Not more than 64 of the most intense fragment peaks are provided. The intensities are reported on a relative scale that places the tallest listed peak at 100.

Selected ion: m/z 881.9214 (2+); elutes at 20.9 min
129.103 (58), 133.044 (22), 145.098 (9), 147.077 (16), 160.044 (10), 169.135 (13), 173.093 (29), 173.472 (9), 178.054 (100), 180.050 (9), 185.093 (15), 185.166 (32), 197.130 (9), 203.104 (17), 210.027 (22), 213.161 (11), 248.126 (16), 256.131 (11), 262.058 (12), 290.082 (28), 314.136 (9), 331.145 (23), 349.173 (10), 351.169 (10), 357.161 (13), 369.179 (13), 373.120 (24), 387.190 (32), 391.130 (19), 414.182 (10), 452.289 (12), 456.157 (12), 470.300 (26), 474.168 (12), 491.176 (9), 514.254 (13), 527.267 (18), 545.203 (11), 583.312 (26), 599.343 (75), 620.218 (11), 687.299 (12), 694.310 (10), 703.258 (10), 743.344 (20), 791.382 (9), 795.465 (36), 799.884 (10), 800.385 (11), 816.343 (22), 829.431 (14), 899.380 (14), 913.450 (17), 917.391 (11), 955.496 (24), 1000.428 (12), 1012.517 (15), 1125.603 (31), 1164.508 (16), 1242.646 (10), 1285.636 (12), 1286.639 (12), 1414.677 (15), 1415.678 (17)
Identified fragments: {"y2 +AG": 147.077, "y3 +T": 248.126, "y4 +T": 349.173, "y11": 1164.508, "b2 +LV": 213.161, "b4 +KE": 470.300, "b5 +E": 599.343, "b7 +PV": 795.465, "b8 +C(cam)": 955.496, "b9 +G": 1012.517, "b10 +L": 1125.603, "b11 +C(cam)": 1285.636, "b12 +E": 1414.677, "b4-H2O": 452.289, "b14-H2O++": 799.884, "b14-NH3++": 800.385, "a2": 185.166, "int C(cam)GL": 331.145, "int PVC(cam)": 357.161, "int KEE-H2O": 369.179, "int C(cam)ET-H2O": 373.120, "int KEE": 387.190, "int C(cam)ET": 391.130, "int PVC(cam)G": 414.182, "int C(cam)GLC(cam)": 491.176, "int PVC(cam)GL": 527.267, "int PVC(cam)GLC(cam)": 687.299, "Imm-C(cam)": 133.044, "b11 13C": 1286.639, "b12 13C": 1415.678}
What it could be: {"LVKEEPVC(cam)GLC(cam)ETTAG": "99%"}
Mods: carbamidomethylation on C8 and carbamidomethylation on C11
Chemical formula: C73H123N19O27S2
Intensity explained: 50%
Organism: Kuenenia stuttgartiensis
Precursor neutral mass: 1761.828 Da
Termini: one end was not made by the enzyme
Stretches of unproven order: L1-V2, K3-E4, P6-V7, A15-G16

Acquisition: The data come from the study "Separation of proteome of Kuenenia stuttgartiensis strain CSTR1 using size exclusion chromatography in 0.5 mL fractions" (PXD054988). Species: Candidatus Kuenenia stuttgartensis. The sample: run type: fraction series; strain: CSTR1; material: cell extract; extract: size exclusion fraction F3 (0.5 mL); fraction: F3. Digestion was done with trypsin. Peptides were fragmented with HCD and the spectra were recorded on Orbitrap Fusion.